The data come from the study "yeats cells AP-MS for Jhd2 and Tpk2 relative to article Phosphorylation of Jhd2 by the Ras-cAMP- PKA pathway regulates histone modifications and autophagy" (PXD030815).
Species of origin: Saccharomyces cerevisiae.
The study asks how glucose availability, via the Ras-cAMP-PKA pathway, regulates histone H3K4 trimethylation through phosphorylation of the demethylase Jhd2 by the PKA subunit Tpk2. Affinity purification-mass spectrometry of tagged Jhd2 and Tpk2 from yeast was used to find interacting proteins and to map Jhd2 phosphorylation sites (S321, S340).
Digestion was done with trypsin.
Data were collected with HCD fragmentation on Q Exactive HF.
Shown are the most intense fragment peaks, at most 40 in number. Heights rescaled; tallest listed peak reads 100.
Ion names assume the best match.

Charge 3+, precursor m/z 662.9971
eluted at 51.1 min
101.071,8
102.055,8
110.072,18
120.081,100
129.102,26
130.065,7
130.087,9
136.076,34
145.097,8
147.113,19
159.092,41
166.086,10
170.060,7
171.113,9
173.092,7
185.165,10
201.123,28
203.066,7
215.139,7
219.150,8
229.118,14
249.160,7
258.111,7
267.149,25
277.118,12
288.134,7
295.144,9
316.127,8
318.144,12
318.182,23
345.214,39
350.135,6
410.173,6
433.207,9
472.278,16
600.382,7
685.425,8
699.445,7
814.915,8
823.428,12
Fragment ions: y1 (147.113); y4 (472.278); y5 (600.382); y6 (699.445); y13^2 (814.915); b2 (173.092); y1-H2O (129.102); y1-NH3 (130.087); a2 (145.097); Imm-Q (101.071); Imm-E (102.055); Imm-W (159.092)
Top hit: ATWEEWEEQVVKPVEK
Assignment confidence: very likely
Alternative assignments: -
PTMs: none; Calculated monoisotopic mass: 1985.9735 Da; Mass error: -2.0 ppm; Backbone bonds with an ion: 6 of 15; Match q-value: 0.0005; Protein: tRNA-dihydrouridine(16/17) synthase [NAD(P)(+)] (DUS1, P53759); Residues: 325-340; Order taken from the database: A1-T2, E4-V10, P13-E15